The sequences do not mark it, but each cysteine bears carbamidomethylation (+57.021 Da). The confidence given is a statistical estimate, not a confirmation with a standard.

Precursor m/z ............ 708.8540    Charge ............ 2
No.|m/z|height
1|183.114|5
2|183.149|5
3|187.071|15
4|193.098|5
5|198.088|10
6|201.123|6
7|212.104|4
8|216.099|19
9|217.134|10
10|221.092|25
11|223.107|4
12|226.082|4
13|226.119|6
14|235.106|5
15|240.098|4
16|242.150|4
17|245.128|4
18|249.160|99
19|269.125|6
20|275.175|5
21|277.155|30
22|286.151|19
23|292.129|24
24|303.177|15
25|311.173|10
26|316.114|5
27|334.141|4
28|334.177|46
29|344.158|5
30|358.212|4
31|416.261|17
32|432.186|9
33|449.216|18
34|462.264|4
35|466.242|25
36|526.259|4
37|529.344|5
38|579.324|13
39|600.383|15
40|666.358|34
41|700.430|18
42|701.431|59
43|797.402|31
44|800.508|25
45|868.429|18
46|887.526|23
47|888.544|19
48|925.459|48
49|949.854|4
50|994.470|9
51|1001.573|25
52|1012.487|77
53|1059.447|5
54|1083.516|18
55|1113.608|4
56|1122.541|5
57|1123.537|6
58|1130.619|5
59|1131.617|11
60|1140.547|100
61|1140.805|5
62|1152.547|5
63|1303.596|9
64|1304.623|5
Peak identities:
183.114 internal SI-H2O
193.098 internal YG-CO
198.088 internal GAS-H2O
201.123 internal SI
216.099 internal GAS
221.092 internal YG
249.160 a2
277.155 b2
286.151 y2-NH3
292.129 internal YQ
303.177 y2
334.177 b3
449.216 y3-NH3
466.242 y3
579.324 y4
666.358 y5
797.402 y6
868.429 y7
925.459 y8
994.470 y9-H2O
1012.487 y9
1083.516 y10
1122.541 y11-H2O
1123.537 y11-NH3
1140.547 y11
1303.596 y12
Candidates:
- LYGASGAMSIYQR (0.99)
Mass error: +4.7 ppm
Explained intensity: 66%
Precursor neutral mass: 1415.693 Da
Order not fixed by the main ion series: Q12-R13
Apparently also in the isolation window: VGEENSVTAIIQR (2+, m/z 708.38): y3 416.261, y4 529.344, y5 600.383, y6 701.431, y8 887.526, y9 1001.573, y10 1130.619

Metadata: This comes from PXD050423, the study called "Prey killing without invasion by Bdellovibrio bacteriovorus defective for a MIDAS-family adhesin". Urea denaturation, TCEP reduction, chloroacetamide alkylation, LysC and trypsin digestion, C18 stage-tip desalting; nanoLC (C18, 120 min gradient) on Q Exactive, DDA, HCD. The sample: organism: Escherichia coli prey with Bdellovibrio bacteriovorus predator; strain: B. bacteriovorus HD100 Δbd0875 on E. coli S17-1; material: empty bdelloplasts enriched by Percoll gradient; genotype: predator deletion of bd0875 (MIDAS adhesin). The sample was digested using trypsin. How were the spectra acquired? On Q Exactive, using HCD.